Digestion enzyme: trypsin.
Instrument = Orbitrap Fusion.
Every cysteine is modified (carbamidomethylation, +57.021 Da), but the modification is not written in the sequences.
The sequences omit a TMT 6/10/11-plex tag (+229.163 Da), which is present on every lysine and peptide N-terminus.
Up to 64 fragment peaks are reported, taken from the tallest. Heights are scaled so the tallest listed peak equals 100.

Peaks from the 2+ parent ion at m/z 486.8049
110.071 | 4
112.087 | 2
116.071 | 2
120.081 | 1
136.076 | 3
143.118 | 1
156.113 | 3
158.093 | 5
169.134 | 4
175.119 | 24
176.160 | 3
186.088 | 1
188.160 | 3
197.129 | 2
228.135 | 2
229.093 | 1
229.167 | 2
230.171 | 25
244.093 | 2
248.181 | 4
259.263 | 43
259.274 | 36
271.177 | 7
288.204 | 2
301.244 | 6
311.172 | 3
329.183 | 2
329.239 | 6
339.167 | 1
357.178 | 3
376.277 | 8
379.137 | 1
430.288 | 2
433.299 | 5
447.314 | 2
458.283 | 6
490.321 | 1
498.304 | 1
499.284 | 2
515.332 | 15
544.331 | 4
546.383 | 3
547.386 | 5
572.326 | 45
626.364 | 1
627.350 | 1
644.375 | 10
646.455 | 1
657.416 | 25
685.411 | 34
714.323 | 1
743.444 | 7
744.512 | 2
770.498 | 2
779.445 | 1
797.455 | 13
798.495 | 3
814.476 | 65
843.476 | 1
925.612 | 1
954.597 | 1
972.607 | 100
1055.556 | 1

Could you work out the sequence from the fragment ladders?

For precursor m/z 486.8049 and charge 2+: neutral mass 971.595 Da.

y ladder, read from the C-terminal end, beginning with water plus a proton (19.018):
y1 175.119: +156.101 = R
y2 288.204: +113.085 = L/I
y? 515.332: +227.128 = possibly A + R, or L/I + N, or Q + V (order not shown)
y? 644.375: +129.043 = E
Mass difference, last y ion to MH+: 328.23 = V with the terminal +229.16

Take a proton (1.007) as the start and read the b series from the N-terminus:
b1 329.239: +328.232 = V with the terminal +229.16
b2 458.283: +129.044 = E
b? 572.326: +114.043 = perhaps N, or G + G
b? 685.411: +113.085 = L/I
b? 798.495: +113.084 = L/I
How far from the last b ion to MH+ minus water? 156.10 = R

Putting the steps together: VE<114.043>LLR. This is not a full sequence. Any L could be I.

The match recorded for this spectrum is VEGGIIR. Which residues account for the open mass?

GG accounts for the 114.043 gap (calc. 114.043).
The whole peptide comes to 971.597 Da, against 971.595 measured.

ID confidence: very likely, 95%
Matched peaks: imm(R-NH3) = 112.09; y1-NH3 = 158.09; y1 = 175.12; internal GGI = 228.14; cleaved tag = 230.17; internal EGG = 244.09; y2-NH3 = 271.18; y2 = 288.20; a1 = 301.24; b1 = 329.24; internal EGGI = 357.18; a2 = 430.29; b2 = 458.28; y5-NH3 = 498.30; y5 = 515.33; a4 = 544.33; b4 = 572.33; y6-H2O = 626.36; y6-NH3 = 627.35; y6 = 644.38; a5 = 657.42; b5 = 685.41; a6 = 770.50; b6 = 798.50; parent = 972.61